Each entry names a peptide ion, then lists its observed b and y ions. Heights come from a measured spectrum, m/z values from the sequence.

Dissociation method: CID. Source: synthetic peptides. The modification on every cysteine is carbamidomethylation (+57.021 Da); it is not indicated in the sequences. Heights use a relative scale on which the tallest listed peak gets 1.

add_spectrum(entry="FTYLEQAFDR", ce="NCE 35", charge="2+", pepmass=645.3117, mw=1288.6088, m_z=[249.123,290.146,318.659,383.180,412.187,437.214,439.722,508.251,521.254,525.271,571.777,636.310,654.313,765.353,782.372,853.409,878.437,1000.477,1041.500,1115.504,1142.548], relInt=[0.18,0.14,0.01,0.01,0.15,0.33,0.01,0.42,0.46,0.16,0.07,1.00,0.05,0.90,0.13,0.15,0.45,0.09,0.58,0.05,0.03], ann=["b2","y2","y5²⁺","y6²⁺","b3","y3","y7²⁺","y4","y8²⁺","b4","y9²⁺","y5","b5","y6","b6","b7","y7","b8","y8","b9","y9"])

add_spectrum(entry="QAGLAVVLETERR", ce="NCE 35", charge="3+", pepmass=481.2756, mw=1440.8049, m_z=[166.114,175.119,200.103,257.124,281.159,331.220,345.680,370.208,402.222,441.246,451.756,460.263,501.291,536.809,540.314,561.310,593.351,621.862,634.354,639.382,657.380,690.353,752.466,803.437,1072.611,1111.599], relInt=[0.11,0.01,0.02,0.01,0.02,0.01,0.02,0.01,0.05,0.01,0.53,0.01,0.76,1.00,0.01,0.01,0.04,0.44,0.01,0.01,0.05,0.01,0.01,0.01,0.01,0.01], ann=["y2²⁺","y1","b2","b3","y4²⁺","y2","y5²⁺","b4","y6²⁺","b5","y7²⁺","y3","y8²⁺","y9²⁺","b6","y4","y10²⁺","y11²⁺","b12²⁺","b7","y12²⁺","y5","b8","y6","y9","b11"])

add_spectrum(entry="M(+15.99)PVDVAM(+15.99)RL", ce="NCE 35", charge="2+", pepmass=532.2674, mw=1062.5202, m_z=[245.095,288.203,303.176,344.164,410.223,435.238,458.750,459.191,466.720,506.276,558.259,605.344,629.296,720.371,776.332,819.439,916.492,932.433], relInt=[0.32,0.27,0.01,0.41,0.07,0.35,0.31,0.31,0.50,0.79,0.14,0.32,0.05,1.00,0.03,0.42,0.11,0.03], ann=["b2","y2","y5²⁺","b3","y7²⁺","y3","y8²⁺","b4","b8²⁺","y4","b5","y5","b6","y6","b7","y7","y8","b8"])

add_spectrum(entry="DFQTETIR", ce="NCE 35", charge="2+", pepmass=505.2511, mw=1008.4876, m_z=[175.119,259.650,263.103,288.203,374.203,389.251,391.161,447.738,492.209,518.293,619.341,621.251,722.299,747.400,835.383], relInt=[0.13,0.01,0.31,0.12,0.55,0.28,0.24,0.07,0.16,0.27,1.00,0.13,0.07,0.70,0.05], ann=["y1","y4²⁺","b2","y2","y6²⁺","y3","b3","y7²⁺","b4","y4","y5","b5","b6","y6","b7"])

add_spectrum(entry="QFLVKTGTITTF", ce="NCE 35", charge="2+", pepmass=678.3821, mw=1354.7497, m_z=[267.134,276.134,359.218,368.182,389.218,438.253,481.266,484.277,488.287,540.819,545.319,582.313,595.843,614.353,616.382,639.335,717.429,740.383,774.451,868.477,875.499,967.546,988.583,1080.630,1089.630,1190.678,1227.698], relInt=[0.24,0.17,0.01,0.27,0.31,0.03,0.05,0.03,0.23,0.05,0.06,0.18,0.47,0.03,0.06,0.14,0.03,0.27,0.06,1.00,0.04,0.44,0.28,0.34,0.17,0.01,0.02], ann=["y2","b2","b6²⁺","y3","b3","b8²⁺","y4","y9²⁺","b4","y10²⁺","b10²⁺","y5","b11²⁺","y11²⁺","b5","y6","b6","y7","b7","y8","b8","y9","b9","y10","b10","b11","y11"])

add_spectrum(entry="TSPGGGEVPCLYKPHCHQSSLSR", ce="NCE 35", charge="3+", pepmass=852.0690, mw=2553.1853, m_z=[275.153,286.140,339.182,343.161,375.235,400.183,457.204,462.267,487.727,549.299,556.257,586.247,604.783,677.358,685.315,722.350,750.362,782.368,790.880,814.417,886.920,935.446,939.425,942.399,974.447,984.980,1003.454,1046.970,1049.501,1055.483,1078.012,1090.486,1106.523,1111.506,1135.034,1183.560,1190.544,1208.559,1218.546,1346.641,1443.694,1499.717,1869.885], relInt=[0.01,0.01,0.01,0.01,0.01,0.01,0.02,0.01,0.01,0.03,0.03,0.03,0.12,0.05,0.09,0.06,0.02,0.04,0.15,0.04,0.01,1.00,0.02,0.01,0.03,0.21,0.01,0.02,0.07,0.02,0.08,0.01,0.17,0.01,0.09,0.39,0.02,0.05,0.03,0.01,0.01,0.01,0.01], ann=["y5²⁺","b3","y6²⁺","b4","y3","b5","b6","y4","y8²⁺","y5","y9²⁺","b7","y10²⁺","y6","b8","b14²⁺","y12²⁺","b9","b15²⁺","y7","y14²⁺","y15²⁺","b17²⁺","b10","y8","y16²⁺","b18²⁺","b19²⁺","y17²⁺","b11","y18²⁺","b20²⁺","y19²⁺","y9","y20²⁺","y21²⁺","b22²⁺","y10","b12","b13","b14","y12","y15"])

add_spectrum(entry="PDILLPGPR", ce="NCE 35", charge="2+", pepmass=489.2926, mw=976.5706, m_z=[175.119,213.087,270.169,272.172,326.171,326.711,329.193,383.253,426.246,439.255,539.330,552.339,649.392,652.414,706.413,765.498,803.466,880.525], relInt=[0.04,0.27,0.01,0.02,0.27,0.04,0.04,0.02,1.00,0.29,0.41,0.48,0.03,0.38,0.02,0.28,0.05,0.08], ann=["y1","b2","y5²⁺","y2","b3","y6²⁺","y3","y7²⁺","y4","b4","y5","b5","b6","y6","b7","y7","b8","y8"])

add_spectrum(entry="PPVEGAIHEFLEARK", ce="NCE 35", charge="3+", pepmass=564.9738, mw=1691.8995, m_z=[195.113,252.150,294.181,303.214,308.692,374.251,382.227,401.216,423.224,446.748,465.738,480.245,503.294,515.277,539.272,551.282,571.819,595.814,607.338,616.378,635.849,660.335,664.366,695.854,700.370,749.904,763.446,773.904,798.431,801.425,892.489,930.468,1029.548,1077.536,1142.632,1190.620,1213.669,1270.690,1319.663,1399.733], relInt=[0.01,0.01,0.04,0.01,0.02,0.25,0.05,0.51,0.08,0.07,0.68,0.01,0.27,0.16,0.51,0.08,0.02,0.17,0.01,0.33,0.19,0.29,0.50,0.03,0.41,0.36,0.57,0.09,1.00,0.15,0.31,0.04,0.04,0.01,0.01,0.01,0.01,0.01,0.01,0.01], ann=["b2","y4²⁺","b3","y2","y5²⁺","y3","y6²⁺","b8²⁺","b4","y7²⁺","b9²⁺","b5","y4","y8²⁺","b10²⁺","b6","y9²⁺","b11²⁺","y10²⁺","y5","y11²⁺","b12²⁺","b7","b13²⁺","y12²⁺","y13²⁺","y6","b14²⁺","y14²⁺","b8","y7","b9","y8","b10","y9","b11","y10","y11","b12","y12"])

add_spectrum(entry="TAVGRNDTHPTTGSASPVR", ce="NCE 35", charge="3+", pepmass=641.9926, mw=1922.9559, m_z=[186.124,243.145,265.158,272.160,274.187,300.167,329.182,337.185,371.240,387.709,408.204,438.233,458.272,476.733,485.283,486.759,525.260,529.309,555.289,575.784,599.326,605.812,616.341,626.307,654.818,663.326,673.363,698.334,714.353,720.347,733.853,774.410,777.369,798.398,815.401,825.895,875.429,875.458,876.443,911.961,952.460,972.511,1049.512,1109.570,1210.617,1251.608,1308.629,1439.687], relInt=[0.01,0.01,0.01,0.01,0.01,0.01,0.01,0.01,0.03,0.01,0.01,0.01,0.08,0.29,0.01,0.45,0.03,0.07,0.04,0.09,0.02,0.41,0.10,0.04,0.02,0.01,0.21,0.02,1.00,0.01,0.03,0.34,0.02,0.03,0.15,0.01,0.20,0.20,0.16,0.03,0.67,0.81,0.01,0.01,0.01,0.01,0.01,0.01], ann=["y3²⁺","b5²⁺","y5²⁺","b3","y2","b6²⁺","b4","y7²⁺","y3","y8²⁺","b8²⁺","y9²⁺","y4","b9²⁺","b5","y10²⁺","b10²⁺","y5","y11²⁺","b11²⁺","b6","y12²⁺","y6","b12²⁺","b13²⁺","y13²⁺","y7","b14²⁺","b7","y14²⁺","b15²⁺","y8","b16²⁺","y15²⁺","b8","b17²⁺","b18²⁺","y9","y17²⁺","y18²⁺","b9","y10","b10","y11","y12","b12","b13","y14"])

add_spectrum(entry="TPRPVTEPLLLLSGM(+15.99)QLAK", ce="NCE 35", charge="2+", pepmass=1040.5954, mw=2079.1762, m_z=[331.234,355.209,452.262,459.293,496.282,545.320,551.330,552.824,606.328,609.366,650.389,652.378,663.349,665.908,709.424,750.381,765.434,781.420,811.453,863.466,863.495,875.482,878.473,932.024,941.545,967.543,976.550,990.072,991.557,1089.634,1104.641,1202.718,1217.725,1299.771,1330.809,1417.841,1428.813,1474.863,1529.861,1621.898,1628.929,1725.982,1749.957,1863.041,1934.078], relInt=[0.05,0.11,0.05,0.08,0.03,0.03,0.11,0.03,0.05,0.11,0.06,0.11,0.24,0.07,0.08,0.48,0.12,1.00,0.10,0.47,0.47,0.31,0.20,0.20,0.70,0.35,0.42,0.08,0.43,0.23,0.54,0.04,0.81,0.58,0.84,0.30,0.06,0.13,0.08,0.09,0.01,0.26,0.07,0.03,0.02], ann=["y3","b3","b4","y4","b9²⁺","y10²⁺","b5","b10²⁺","y5","b11²⁺","y12²⁺","b6","y6","b12²⁺","b13²⁺","y7","y14²⁺","b7","b15²⁺","y8","y16²⁺","b16²⁺","b8","b17²⁺","y17²⁺","b18²⁺","y9","y18²⁺","b9","y10","b10","y11","b11","y12","b12","b13","y13","b14","y14","b15","y15","y16","b16","b17","b18"])

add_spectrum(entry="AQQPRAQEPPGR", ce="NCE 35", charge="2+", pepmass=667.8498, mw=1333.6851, m_z=[200.103,232.140,328.162,329.193,342.177,390.709,425.214,426.246,455.230,455.746,504.273,552.283,555.289,568.302,580.794,581.315,683.347,754.384,780.411,909.454,910.485,1006.506,1007.538,1160.581], relInt=[0.01,0.01,0.02,0.02,0.01,0.01,0.01,1.00,0.01,0.01,0.04,0.01,0.02,0.01,0.01,0.05,0.02,0.04,0.04,0.96,0.50,0.01,0.01,0.06], ann=["b2","y2","b3","y3","y6²⁺","b7²⁺","b4","y4","b8²⁺","y8²⁺","y9²⁺","b10²⁺","y5","y10²⁺","b11²⁺","b5","y6","y7","b7","b8","y8","b9","y9","b11"])

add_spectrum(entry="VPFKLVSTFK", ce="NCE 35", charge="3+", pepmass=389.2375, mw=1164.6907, m_z=[147.113,197.128,198.118,236.650,241.634,291.168,293.192,294.181,344.197,347.710,395.229,411.758,436.766,472.292,482.261,485.292,510.300,581.329,585.376,684.444,694.413,771.476,822.508,872.524,969.577], relInt=[0.03,0.14,0.02,0.01,0.04,0.03,0.07,0.03,0.04,0.06,0.04,0.05,0.01,0.06,0.44,1.00,0.02,0.09,0.07,0.02,0.15,0.01,0.06,0.01,0.01], ann=["y1","b2","y3²⁺","b4²⁺","y4²⁺","y5²⁺","b5²⁺","y2","b3","y6²⁺","y3","y7²⁺","b8²⁺","b4","y4","y8²⁺","b9²⁺","y5","b5","b6","y6","b7","y7","b8","y8"])

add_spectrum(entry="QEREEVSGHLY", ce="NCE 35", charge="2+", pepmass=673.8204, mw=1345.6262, m_z=[258.108,295.165,338.177,386.185,414.210,432.224,458.212,467.219,489.246,526.741,543.252,545.270,576.278,583.283,609.791,675.346,771.363,804.389,858.395,915.417,933.431,1052.476,1089.532,1165.560,1218.575], relInt=[0.01,0.04,0.23,0.01,0.01,0.04,0.01,0.01,0.02,1.00,0.02,0.02,0.17,0.96,0.01,0.01,0.11,0.01,0.05,0.15,0.01,0.09,0.01,0.01,0.01], ann=["b2","y2","y6²⁺","b6²⁺","b3","y3","b8²⁺","y8²⁺","y4","b9²⁺","b4","y9²⁺","y5","b10²⁺","y10²⁺","y6","b6","y7","b7","b8","y8","b9","y9","b10","y10"])

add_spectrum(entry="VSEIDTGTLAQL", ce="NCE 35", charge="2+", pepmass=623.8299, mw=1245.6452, m_z=[187.108,260.160,316.150,331.198,429.234,444.282,544.261,545.329,602.351,645.309,702.330,703.398,803.378,818.425,916.462,931.509,987.499,1060.552,1115.558,1147.584], relInt=[0.01,0.24,0.17,0.24,0.40,0.44,0.85,0.33,1.00,0.67,0.16,0.71,0.61,0.63,0.58,0.14,0.50,0.01,0.37,0.01], ann=["b2","y2","b3","y3","b4","y4","b5","y5","y6","b6","b7","y7","b8","y8","b9","y9","b10","y10","b11","y11"])